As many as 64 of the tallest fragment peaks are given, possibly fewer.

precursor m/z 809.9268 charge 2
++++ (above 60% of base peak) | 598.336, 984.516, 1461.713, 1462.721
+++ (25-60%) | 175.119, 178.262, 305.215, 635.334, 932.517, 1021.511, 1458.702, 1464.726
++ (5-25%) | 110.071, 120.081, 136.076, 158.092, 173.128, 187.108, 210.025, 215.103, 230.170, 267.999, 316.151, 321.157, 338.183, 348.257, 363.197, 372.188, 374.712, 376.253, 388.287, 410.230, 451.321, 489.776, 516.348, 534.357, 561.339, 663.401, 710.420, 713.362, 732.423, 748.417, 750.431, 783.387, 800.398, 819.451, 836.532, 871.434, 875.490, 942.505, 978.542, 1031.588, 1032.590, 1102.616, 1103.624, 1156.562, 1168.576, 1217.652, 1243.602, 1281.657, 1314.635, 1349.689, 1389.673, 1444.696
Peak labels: y1 at 175.119; y2 at 338.183; y4 at 598.336; y5 at 713.362; y6 at 800.398; y7 at 871.434; y8 at 984.516; y10 at 1156.562; y11 at 1243.602; b1 at 376.253; b4 at 635.334; b5 at 748.417; b6 at 819.451; b8 at 1021.511; b9 at 1168.576; b10 at 1281.657; y1-NH3 at 158.092; y2-NH3 at 321.157; a1 at 348.257; Imm-F at 120.081; Imm-Y at 136.076; cleaved tag at 305.215
Potential peptides:
1. [+304.2071]-ASGDIASDFLYR (confident)
Mods: a TMTpro tag on the N-terminus
Calculated monoisotopic mass: 1617.8323 Da
Precursor error: +4.1 ppm
Intensity explained: 42%
Taxon: Mus musculus
Observed mass: 1617.839 Da
Stretches of unproven order: G3-D4

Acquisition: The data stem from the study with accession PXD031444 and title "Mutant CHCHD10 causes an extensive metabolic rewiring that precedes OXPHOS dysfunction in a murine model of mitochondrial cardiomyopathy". Biological source: Mus musculus. Experimental condition: material: heart. The protein sample was treated with trypsin for digestion. Data were collected with HCD fragmentation on Orbitrap Fusion Lumos.